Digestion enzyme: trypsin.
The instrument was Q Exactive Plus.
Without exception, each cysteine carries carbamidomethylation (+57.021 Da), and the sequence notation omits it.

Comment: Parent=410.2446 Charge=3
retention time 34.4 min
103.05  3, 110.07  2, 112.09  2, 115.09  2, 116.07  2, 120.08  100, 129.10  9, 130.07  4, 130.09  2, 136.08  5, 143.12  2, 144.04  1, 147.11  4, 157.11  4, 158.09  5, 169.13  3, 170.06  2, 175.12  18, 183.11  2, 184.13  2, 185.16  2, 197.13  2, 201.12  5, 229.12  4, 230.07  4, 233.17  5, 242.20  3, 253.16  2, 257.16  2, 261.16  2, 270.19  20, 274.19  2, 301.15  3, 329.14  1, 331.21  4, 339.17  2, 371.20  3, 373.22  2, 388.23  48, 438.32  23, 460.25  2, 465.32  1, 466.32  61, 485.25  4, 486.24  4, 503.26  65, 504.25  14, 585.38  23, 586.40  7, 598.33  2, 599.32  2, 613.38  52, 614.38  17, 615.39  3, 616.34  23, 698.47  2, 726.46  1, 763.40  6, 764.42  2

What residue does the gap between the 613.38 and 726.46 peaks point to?
Taking the difference yields 113.08, in agreement with leucine or isoleucine (L/I), residue mass 113.08.

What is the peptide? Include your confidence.
1. RIPVFLDGGVR (confidence 99%)

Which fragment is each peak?
112.09 Imm-R-NH3
120.08 Imm-F
157.11 y1-H2O
158.09 y1-NH3
169.13 int(PV-CO)
175.12 y1
184.13 b3(2+)
197.13 int(PV)
201.12 int(LD-CO)
229.12 int(LD)
233.17 int(FL-CO)
242.20 a2
253.16 b2-NH3
257.16 y2-NH3
261.16 int(FL)
270.19 b2
274.19 y2
329.14 int(DGGV)
331.21 y3
371.20 y4-NH3
388.23 y4
438.32 a4
466.32 b4
485.25 y5-H2O
486.24 y5-NH3
503.26 y5
585.38 a5
598.33 y6-H2O
599.32 y6-NH3
613.38 b5
616.34 y6
698.47 a6
726.46 b6
763.40 y7

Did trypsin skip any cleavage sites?
1: after R1.

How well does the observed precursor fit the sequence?
theoretical_mz=410.2435; error=+2.6 ppm.

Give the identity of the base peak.
The m/z 120.08 peak is Imm-F, meaning the immonium ion of phenylalanine.

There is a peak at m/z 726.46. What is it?
The peak at m/z 726.46 belongs to b6, i.e. the first 6 residues (RIPVFL), charge 1+.